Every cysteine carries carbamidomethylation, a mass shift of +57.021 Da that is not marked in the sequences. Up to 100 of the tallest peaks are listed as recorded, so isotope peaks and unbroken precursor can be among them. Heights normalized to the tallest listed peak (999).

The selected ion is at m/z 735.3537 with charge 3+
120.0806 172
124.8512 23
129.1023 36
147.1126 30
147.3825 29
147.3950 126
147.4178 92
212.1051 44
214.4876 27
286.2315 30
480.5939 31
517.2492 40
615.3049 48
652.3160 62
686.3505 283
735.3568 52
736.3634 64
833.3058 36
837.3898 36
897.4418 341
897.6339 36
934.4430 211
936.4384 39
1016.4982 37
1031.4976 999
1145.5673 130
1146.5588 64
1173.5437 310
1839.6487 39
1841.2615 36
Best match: RLSEEAPNFEPPGQPCTFK
Match confidence: probable, 90%
Lower-ranked matches: none
Calculated mass: 2203.0368 Da | Error: +1.1 ppm | Matched intensity: 74% | Backbone bonds with an ion: 8 of 18 | Order not shown by the fragments: R1-E5, P7-N8, F9-E10, G13-Q14, P15-F18
Labelled peaks: 1031.4976 (y9), 897.4418 (b8), 1173.5437 (b10), 686.3505 (b6), 934.4430 (y8), 120.0806 (immonium F), 652.3160 (y5), 735.3568 (prec+++), 615.3049 (b5), 129.1023 (y1-H2O), 837.3898 (y7), 147.1126 (y1)

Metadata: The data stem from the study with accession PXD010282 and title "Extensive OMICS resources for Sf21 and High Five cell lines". Species in the dataset: Spodoptera frugiperda and Trichoplusia ni. Recorded for this sample: strain: High Five; material: cells; extract: tryptic peptides, high pH reversed-phase prefractionated; method: MaxQuant Andromeda peak list, HCD FTMS. enzyme=trypsin. The software merged each recognised isotope cluster into one peak at charge 1.